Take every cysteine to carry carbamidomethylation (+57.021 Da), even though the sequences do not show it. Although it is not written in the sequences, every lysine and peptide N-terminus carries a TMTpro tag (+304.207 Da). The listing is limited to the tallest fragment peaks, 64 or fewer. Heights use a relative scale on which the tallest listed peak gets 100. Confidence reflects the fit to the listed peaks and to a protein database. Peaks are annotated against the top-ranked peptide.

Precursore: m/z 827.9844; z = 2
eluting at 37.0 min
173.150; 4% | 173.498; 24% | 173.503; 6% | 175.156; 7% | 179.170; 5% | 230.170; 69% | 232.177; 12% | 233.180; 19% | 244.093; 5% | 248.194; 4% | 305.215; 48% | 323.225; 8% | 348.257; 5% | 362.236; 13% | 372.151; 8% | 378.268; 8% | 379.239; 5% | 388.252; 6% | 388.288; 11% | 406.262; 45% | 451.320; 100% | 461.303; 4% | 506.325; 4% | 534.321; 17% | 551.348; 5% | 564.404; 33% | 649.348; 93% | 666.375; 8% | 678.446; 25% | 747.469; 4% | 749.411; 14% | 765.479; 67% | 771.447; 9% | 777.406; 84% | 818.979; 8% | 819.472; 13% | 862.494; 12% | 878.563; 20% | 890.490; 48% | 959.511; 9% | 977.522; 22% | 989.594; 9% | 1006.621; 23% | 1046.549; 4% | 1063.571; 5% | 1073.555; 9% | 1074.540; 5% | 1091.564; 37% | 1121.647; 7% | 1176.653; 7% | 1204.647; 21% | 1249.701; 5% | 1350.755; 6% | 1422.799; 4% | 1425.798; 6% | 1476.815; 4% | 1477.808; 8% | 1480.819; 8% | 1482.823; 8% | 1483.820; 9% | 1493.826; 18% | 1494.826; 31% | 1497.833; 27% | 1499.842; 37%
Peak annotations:
y1 +K: 451.320
y2 +I: 564.404
y3 +N: 678.446
y4 +S: 765.479
y5 +I: 878.563
y6 +Q: 1006.621
y7 +D: 1121.647
y8 +Q: 1249.701
b1 +T: 406.262
b2 +Q: 534.321
b3 +D: 649.348
b4 +Q: 777.406
b5 +I: 890.490
b6 +S: 977.522
b7 +N: 1091.564
b8 +I: 1204.647
y4-18: 747.469
y6-17: 989.594
b6-18: 959.511
b7-18: 1073.555
b7-17: 1074.540
a1: 378.268
a2: 506.325
a4: 749.411
a5: 862.494
a7: 1063.571
a8: 1176.653
precursor-18^2: 818.979
precursor-17^2: 819.472
int(QD): 244.093
int(QDQ): 372.151
tag ion: 305.215
Best match: TQDQISNIK
Posterior probability: 99%
Elemental formula: C59[13C]14H125N15[15N]4O23
Theoretical neutral mass: 1653.9547 Da
Precursor mass error: -0.3 ppm
Share of listed intensity explained: 67%
Cleavages seen: 8 of 8
Measured neutral mass: 1653.954 Da

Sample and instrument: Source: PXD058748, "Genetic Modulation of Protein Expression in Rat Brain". The sample was taken from Rattus norvegicus. Recorded for this sample: material: whole brain. Enzyme: trypsin. How were the spectra acquired? On Orbitrap Fusion, using HCD.